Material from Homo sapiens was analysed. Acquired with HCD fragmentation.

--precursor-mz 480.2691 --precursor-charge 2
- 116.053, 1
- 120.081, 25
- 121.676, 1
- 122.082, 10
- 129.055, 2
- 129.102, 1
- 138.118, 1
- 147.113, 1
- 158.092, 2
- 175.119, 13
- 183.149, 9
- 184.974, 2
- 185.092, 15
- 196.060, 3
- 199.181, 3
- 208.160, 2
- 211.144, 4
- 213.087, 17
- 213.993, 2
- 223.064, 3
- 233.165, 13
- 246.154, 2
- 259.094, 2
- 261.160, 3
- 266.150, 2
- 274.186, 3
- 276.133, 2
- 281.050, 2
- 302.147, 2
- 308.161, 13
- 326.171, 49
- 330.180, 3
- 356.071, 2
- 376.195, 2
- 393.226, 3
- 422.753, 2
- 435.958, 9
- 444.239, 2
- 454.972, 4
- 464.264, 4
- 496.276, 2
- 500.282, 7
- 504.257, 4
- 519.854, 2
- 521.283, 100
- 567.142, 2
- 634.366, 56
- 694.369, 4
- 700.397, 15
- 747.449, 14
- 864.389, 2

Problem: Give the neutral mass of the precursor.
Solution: 958.524 Da. Working: subtract the proton mass 1.00728 from the m/z, then multiply by 2.

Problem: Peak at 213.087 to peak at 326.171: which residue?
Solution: Difference 113.084, in line with leucine or isoleucine (L/I) (residue mass 113.084).

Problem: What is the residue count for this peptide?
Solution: 9 amino acid residues.

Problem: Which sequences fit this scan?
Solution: DPLLGAFAR (high)

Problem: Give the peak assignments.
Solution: 521.283 is y(5) | 634.366 is y(6) | 326.171 is b(3) | 120.081 is imm F | 213.087 is b(2) | 185.092 is a(2) | 747.449 is y(7) | 308.161 is b(3)-H2O | 175.119 is y(1) | 183.149 is int. PL-CO | 211.144 is int. PL | 464.264 is y(4) | 504.257 is y(5)-NH3 | 393.226 is y(3) | 376.195 is y(3)-NH3 | 496.276 is b(5) | 276.133 is int. GAF | 422.753 is y(8)++ | 246.154 is y(2) | 158.092 is y(1)-NH3